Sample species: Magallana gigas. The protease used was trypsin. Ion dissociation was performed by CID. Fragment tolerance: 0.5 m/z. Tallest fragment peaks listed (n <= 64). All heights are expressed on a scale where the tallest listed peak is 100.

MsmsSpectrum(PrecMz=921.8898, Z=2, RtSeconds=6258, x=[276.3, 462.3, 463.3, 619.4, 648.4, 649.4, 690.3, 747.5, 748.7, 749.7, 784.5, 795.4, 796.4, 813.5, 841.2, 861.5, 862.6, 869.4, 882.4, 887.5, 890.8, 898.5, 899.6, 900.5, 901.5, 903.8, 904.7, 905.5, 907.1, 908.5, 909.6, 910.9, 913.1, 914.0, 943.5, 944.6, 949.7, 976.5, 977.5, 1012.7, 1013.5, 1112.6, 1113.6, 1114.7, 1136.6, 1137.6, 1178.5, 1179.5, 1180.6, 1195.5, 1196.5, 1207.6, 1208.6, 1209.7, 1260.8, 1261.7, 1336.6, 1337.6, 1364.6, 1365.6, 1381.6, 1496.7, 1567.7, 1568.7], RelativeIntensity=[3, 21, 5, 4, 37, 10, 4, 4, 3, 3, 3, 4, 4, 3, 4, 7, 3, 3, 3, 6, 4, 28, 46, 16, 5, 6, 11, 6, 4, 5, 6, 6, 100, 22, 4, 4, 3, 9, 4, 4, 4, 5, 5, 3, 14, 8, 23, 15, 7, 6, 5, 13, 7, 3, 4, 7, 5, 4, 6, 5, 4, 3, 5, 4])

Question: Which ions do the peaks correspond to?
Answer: 913.1 is p-18^2+; 648.4 is y4; 1178.5 is b10-17; 462.3 is y3; 1179.5 is b10-17 M+1; 1136.6 is y8; 1207.6 is y9; 649.4 is y4 M+1; 976.5 is y7; 1137.6 is y8 M+1; 861.5 is y6; 1208.6 is y9 M+1; 1364.6 is b11-17; 1195.5 is b10; 1336.6 is y10; 463.3 is y3 M+1; 1365.6 is b11-17 M+1; 1196.5 is b10 M+1; 1381.6 is b11; 747.5 is y5; 619.4 is b5-17; 977.5 is y7 M+1; 1337.6 is y10 M+1; 690.3 is b6-17; 862.6 is y6 M+1; 1496.7 is y11

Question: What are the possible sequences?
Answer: QFAC(cam)EAC(cam)DNVWWTR
Confidence in the match: 99%

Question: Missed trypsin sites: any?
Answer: None present.